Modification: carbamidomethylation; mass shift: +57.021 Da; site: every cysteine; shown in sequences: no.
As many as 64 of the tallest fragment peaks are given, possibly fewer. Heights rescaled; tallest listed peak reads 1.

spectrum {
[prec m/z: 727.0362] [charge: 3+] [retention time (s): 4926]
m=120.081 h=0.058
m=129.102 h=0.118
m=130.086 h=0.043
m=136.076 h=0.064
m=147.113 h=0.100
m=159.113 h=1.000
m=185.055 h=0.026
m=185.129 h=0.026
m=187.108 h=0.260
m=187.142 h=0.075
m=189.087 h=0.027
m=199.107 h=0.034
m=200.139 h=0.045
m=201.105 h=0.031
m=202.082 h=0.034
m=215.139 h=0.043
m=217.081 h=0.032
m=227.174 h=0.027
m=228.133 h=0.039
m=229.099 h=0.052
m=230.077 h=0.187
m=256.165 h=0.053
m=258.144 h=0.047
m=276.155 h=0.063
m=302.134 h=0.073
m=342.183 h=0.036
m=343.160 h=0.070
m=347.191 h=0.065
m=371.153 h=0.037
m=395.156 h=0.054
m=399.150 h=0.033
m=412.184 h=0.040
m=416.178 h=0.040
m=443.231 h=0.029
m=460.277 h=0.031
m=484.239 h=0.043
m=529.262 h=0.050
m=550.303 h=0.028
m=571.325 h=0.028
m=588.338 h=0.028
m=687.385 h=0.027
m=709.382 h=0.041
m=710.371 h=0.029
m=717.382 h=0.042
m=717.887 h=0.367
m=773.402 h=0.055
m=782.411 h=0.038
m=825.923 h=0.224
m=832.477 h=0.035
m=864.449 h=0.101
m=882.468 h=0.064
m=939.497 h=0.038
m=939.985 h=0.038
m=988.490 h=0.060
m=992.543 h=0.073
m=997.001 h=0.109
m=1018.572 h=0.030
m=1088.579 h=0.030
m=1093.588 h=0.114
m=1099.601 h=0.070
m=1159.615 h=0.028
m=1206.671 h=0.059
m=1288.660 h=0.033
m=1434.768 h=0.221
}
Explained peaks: a2 (159.113), y12++ (717.887), b2 (187.108), y14++ (825.923), y12 (1434.768), int(DN) (230.077), y1-H2O (129.102), y9 (1093.588), y17++ (997.001), y7 (864.449), y1 (147.113), int(LT-CO) (187.142), y8 (992.543), b3 (302.134), int(DNL) (343.160), y3 (347.191), y15++ (882.468), y2 (276.155), y17-NH3++ (988.490), y10 (1206.671), imm. F (120.081), y13-H2O++ (773.402), int(PM) (229.099), b5 (529.262), y2-H2O (258.144), int(NL-CO) (200.139), int(LT) (215.139), y1-NH3 (130.086), y6 (717.382), b4 (416.178), int(NL) (228.133), y13++ (782.411), y16++ (939.497), int(PML) (342.183), int(DN-CO) (202.082), b4-NH3 (399.150), int(SE) (217.081), y4 (460.277), int(PM-CO) (201.105), int(PMLT) (443.231), int(PMLTK) (571.325), y5 (588.338), int(SE-CO) (189.087), int(LA) (185.129)
Match: SVDNLSEPMLTKFEQLAEK
Confidence: 0.99
Not ruled out: n/a
Chemical formula: C95H155N23O33S; Theoretical neutral mass: 2178.0878 Da; Precursor error: -0.5 ppm; Explained intensity: 85%; Bond coverage: 16 of 18; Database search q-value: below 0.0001; Precursor neutral mass: 2178.087 Da

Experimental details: This one is from Dicentrarchus labrax. Conditions of this sample: material: blood serum. Proteins were subjected to digestion with trypsin. The data come from Orbitrap Exploris 480.